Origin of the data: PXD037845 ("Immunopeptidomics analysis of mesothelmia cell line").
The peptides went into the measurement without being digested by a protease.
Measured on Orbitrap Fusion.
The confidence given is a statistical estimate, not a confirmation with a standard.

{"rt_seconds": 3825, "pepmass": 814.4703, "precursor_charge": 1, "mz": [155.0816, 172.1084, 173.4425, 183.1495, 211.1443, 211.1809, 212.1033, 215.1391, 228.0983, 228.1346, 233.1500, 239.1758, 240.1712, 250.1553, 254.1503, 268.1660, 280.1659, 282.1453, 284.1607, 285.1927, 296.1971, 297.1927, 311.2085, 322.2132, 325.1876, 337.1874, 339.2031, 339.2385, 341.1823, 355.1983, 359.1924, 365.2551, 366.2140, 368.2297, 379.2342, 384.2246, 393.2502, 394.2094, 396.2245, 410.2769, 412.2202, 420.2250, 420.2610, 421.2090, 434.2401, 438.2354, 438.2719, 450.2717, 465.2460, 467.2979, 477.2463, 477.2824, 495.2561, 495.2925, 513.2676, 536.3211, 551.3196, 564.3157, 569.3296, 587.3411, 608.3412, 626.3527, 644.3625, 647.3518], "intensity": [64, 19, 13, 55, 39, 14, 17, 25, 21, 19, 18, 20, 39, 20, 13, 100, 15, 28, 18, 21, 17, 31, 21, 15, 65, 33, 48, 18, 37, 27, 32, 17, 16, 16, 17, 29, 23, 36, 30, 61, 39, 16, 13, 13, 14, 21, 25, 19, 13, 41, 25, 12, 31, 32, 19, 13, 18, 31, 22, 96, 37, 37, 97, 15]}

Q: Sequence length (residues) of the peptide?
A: 9 amino acid residues.

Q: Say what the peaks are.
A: {"233.15": "y2 +TI", "587.34": "y6", "644.36": "y7 +G", "228.13": "b3 +AVG", "325.19": "b4 +P", "438.27": "b5 +L", "495.29": "b6 +G", "215.14": "y2-H2O", "359.19": "y4-H2O", "569.33": "y6-H2O", "626.35": "y7-H2O", "420.26": "b5-H2O", "477.28": "b6-H2O", "564.32": "b7-H2O", "297.19": "a4", "410.28": "a5", "467.30": "a6", "254.15": "internal VGP", "268.17": "internal GPL", "355.20": "internal PLGS"}

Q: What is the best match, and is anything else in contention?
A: AVGPLGSTI - very high, 99%

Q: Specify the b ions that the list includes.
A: b3, b4, b5 and b6.

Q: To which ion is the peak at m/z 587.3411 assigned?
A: It is y6 at m/z 587.3411: the last 6 residues (PLGSTI), charge 1+.

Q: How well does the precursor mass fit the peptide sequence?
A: Error in ppm: +4.2 (calculated m/z 814.4669).